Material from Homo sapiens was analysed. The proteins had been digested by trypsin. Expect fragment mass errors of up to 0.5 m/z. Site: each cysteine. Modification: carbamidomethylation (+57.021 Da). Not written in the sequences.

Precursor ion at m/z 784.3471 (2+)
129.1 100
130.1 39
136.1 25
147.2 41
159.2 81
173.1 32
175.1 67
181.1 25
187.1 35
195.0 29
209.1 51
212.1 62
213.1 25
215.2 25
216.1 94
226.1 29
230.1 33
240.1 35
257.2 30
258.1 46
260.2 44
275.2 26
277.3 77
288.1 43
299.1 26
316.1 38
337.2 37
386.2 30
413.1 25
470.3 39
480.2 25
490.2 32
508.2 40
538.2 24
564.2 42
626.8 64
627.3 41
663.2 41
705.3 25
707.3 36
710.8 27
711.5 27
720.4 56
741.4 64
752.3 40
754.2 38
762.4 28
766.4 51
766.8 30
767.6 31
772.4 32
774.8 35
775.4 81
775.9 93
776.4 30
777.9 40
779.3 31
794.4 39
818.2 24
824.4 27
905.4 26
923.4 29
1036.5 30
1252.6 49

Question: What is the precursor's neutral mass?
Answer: 1566.680 Da, found by subtracting 1.00728 from the m/z and multiplying the difference by 2.

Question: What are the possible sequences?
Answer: WESENKMVCEQK (firm, 99%)

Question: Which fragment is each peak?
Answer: 129.1: y1-H2O | 775.4: precursor-H2O++ | 626.8: y10++ | 1252.6: y10 | 288.1: a2 | 564.2: y4 | 147.2: y1 | 663.2: y5 | 794.4: y6 | 316.1: b2 | 257.2: y2-H2O | 386.2: y3-H2O | 1036.5: y8 | 711.5: b11++ | 299.1: b2-NH3 | 905.4: b7 | 275.2: y2